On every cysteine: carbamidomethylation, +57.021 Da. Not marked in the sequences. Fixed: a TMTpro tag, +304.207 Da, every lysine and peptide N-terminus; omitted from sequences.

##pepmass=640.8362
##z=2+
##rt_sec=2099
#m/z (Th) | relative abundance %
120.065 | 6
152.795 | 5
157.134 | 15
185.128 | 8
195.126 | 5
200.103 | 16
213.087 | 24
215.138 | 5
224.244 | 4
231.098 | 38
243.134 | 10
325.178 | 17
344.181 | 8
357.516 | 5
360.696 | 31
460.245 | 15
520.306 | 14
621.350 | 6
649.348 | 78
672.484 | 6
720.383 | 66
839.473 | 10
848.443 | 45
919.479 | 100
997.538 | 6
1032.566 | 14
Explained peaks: y1+ +T 120.065; b2+ +TN 520.306; b3+ +E 649.348; b4+ +A 720.383; b5+ +Q 848.443; b6+ +A 919.479; b7+ +I 1032.566; y2-H2O+ 231.098; y3-H2O+ 344.181; a3+ 621.350; int. AI-CO 157.134; int. AI 185.128; int. AQ 200.103; int. IE-CO 215.138; int. IE 243.134
Putative IDs: {"TNEAQAIET": 0.99}
Mods: only the fixed ones
Chemical formula: C47[13C]7H90N12[15N]2O21
Precursor error: -0.2 ppm
Share of listed intensity explained: 77%
Protein's organism: Mus musculus
Order not fixed by the main ion series: T1-N2

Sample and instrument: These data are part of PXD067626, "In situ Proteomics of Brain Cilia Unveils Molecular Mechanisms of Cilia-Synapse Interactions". Sample from Mus musculus. Sample conditions: extract: streptavidin-enriched biotinylated proteins; fraction: fraction 12. Enzyme: trypsin. Fragmentation | HCD.